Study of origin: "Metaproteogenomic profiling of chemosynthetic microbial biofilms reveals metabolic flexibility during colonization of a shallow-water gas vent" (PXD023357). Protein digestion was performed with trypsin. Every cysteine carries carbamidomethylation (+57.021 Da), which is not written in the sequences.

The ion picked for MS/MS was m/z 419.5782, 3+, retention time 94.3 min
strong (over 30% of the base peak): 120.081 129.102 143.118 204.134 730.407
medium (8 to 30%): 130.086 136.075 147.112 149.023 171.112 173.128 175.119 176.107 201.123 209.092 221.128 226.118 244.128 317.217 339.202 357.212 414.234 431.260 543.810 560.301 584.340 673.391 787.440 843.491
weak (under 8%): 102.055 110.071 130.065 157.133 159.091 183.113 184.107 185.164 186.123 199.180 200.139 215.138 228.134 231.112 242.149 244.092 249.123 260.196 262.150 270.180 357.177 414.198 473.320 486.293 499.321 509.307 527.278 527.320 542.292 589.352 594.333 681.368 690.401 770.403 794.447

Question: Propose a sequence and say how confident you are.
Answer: GLDKLGLENIGK, high, 99%

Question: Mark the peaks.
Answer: 147.112 -> y1, 204.134 -> y2, 317.217 -> y3, 431.260 -> y4, 560.301 -> y5, 673.391 -> y6, 730.407 -> y7, 843.491 -> y8, 486.293 -> y9^2, 543.810 -> y10^2, 171.112 -> b2, 414.234 -> b4, 527.320 -> b5, 584.340 -> b6, 129.102 -> y1-H2O, 130.086 -> y1-NH3, 186.123 -> y2-H2O, 542.292 -> y5-H2O, 509.307 -> b5-H2O, 143.118 -> a2, 499.321 -> a5, 200.139 -> int. NI-CO, 228.134 -> int. NI, 244.092 -> int. EN, 244.128 -> int. DK, 357.177 -> int. LEN, 357.212 -> int. LDK, 414.198 -> int. GLEN, 102.055 -> Imm-E

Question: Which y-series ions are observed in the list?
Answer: y1, y2, y3, y4, y5, y6, y7, y8, y9 and y10.